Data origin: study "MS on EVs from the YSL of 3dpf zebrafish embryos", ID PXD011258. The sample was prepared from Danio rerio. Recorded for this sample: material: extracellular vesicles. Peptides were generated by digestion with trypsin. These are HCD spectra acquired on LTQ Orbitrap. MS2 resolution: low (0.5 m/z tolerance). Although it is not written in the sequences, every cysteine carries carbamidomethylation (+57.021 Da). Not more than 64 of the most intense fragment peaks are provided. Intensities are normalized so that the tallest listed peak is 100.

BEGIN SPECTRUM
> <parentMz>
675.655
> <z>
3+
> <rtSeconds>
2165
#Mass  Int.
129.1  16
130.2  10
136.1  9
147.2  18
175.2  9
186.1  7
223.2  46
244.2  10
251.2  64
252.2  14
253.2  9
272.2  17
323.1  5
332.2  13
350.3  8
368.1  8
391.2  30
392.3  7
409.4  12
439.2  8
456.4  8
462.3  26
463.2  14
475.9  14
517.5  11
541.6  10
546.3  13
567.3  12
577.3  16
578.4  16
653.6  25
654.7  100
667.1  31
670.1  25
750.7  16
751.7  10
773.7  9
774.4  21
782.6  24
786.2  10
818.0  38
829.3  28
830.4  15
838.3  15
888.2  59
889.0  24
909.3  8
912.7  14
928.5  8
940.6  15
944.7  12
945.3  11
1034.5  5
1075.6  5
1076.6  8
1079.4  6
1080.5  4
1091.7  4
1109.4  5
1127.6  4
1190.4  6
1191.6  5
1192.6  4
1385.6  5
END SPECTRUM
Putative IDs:
#1 HLVENNKDM(ox)VHDDAPFK (firm, 99%)
Modifications: oxidation on M9; Calculated monoisotopic mass: 2023.9422 Da; Explained intensity: 49%; Protein's organism: Danio rerio
What each peak is: b2+ = 251.2, y15++ = 888.2, a2+ = 223.2, b14++ = 818.0, b11++ = 667.1, y3+ = 391.2, y7+ = 829.3, y4+ = 462.3, b13++ = 782.6, y1+ = 147.2, y5+ = 577.3, y1-H2O+ = 129.1, y7+ M+1 = 830.4, y14++ = 838.3, b8++ = 475.9, b3-H2O+ = 332.2, y16++ = 944.7, y8+ = 928.5, b3+ = 350.3, y3+ M+1 = 392.3, b9-H2O+ = 1079.4, y10+ = 1190.4, y10+ M+1 = 1191.6, y9+ = 1075.6